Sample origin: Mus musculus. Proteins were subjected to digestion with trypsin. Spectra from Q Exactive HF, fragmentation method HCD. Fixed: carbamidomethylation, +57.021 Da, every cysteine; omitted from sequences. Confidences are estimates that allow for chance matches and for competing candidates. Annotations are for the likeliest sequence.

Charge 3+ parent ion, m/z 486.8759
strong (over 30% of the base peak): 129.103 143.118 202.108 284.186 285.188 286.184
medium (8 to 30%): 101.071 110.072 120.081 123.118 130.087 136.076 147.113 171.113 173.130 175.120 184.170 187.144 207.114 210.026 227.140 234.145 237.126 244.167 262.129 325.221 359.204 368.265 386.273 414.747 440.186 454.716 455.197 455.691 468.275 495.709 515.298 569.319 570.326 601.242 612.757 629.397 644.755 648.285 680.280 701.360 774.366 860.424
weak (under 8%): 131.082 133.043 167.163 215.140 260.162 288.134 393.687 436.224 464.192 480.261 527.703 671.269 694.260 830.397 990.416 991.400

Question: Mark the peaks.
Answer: y1 +K at 147.113 | y2 +S at 234.145 | y8^2 at 527.703 | y9^2 +F at 601.242 | y10^2 +S at 644.755 | b2 +VA at 171.113 | b6 at 680.280 | y1-H2O at 129.103 | y1-NH3 at 130.087 | y8-CH4SO at 990.416 | y8-CH4SO^2 at 495.709 | y10-CH4SO^2 at 612.757 | y11-H2O^2 at 671.269 | a2 at 143.118 | imm H at 110.072 | imm F at 120.081 | imm C(cam) at 133.043

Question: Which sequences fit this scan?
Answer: VASFCDHM(ox)FNSK, 99%

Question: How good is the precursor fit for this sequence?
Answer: Theoretical m/z = 486.8762, thus error = -0.6 ppm.

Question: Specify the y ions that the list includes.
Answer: y1, y2, y8, y9 and y10.

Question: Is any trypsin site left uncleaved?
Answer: None were missed.